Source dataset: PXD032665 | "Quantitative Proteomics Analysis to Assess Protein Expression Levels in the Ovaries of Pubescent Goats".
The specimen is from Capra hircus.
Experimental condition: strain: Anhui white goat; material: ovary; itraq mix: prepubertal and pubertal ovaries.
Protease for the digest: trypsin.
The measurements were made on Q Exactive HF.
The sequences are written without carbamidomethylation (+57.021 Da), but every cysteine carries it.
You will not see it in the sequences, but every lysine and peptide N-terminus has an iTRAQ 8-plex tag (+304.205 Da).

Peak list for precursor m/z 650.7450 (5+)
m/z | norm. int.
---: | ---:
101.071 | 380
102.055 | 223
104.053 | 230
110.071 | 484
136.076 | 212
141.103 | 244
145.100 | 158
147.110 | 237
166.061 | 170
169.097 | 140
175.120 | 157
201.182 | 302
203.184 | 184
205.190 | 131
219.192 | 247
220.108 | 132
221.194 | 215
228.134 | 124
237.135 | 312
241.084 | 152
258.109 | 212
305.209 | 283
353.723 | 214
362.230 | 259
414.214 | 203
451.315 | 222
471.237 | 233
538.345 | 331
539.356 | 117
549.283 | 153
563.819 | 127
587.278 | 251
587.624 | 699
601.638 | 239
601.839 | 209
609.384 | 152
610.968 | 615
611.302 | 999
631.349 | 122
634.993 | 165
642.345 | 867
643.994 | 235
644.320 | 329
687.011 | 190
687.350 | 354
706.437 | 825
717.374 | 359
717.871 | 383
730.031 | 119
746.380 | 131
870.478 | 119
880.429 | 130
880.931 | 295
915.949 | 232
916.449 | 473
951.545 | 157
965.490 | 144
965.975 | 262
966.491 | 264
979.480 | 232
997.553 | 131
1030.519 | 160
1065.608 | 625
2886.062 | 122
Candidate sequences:
#1 GRPAPGFHHGDGPGN(+0.98)AVQEIMIPASK (confidence 60%)
Fragment assignments: b16^3+i 611.30; y4 706.44; b16^3 610.97; imm. H 110.07; b16^2+i 916.45; b11^2+i 717.87; imm. Q 101.07; b11^2 717.37; y2 538.35; y16^2 966.49; b1 362.23; b17^3 643.99; b16^2 915.95; imm. M 104.05; imm. E 102.06; y1 451.32; y4^2 353.72; y3 609.38; b17^2 965.49; b15^2 880.43; b9^2 631.35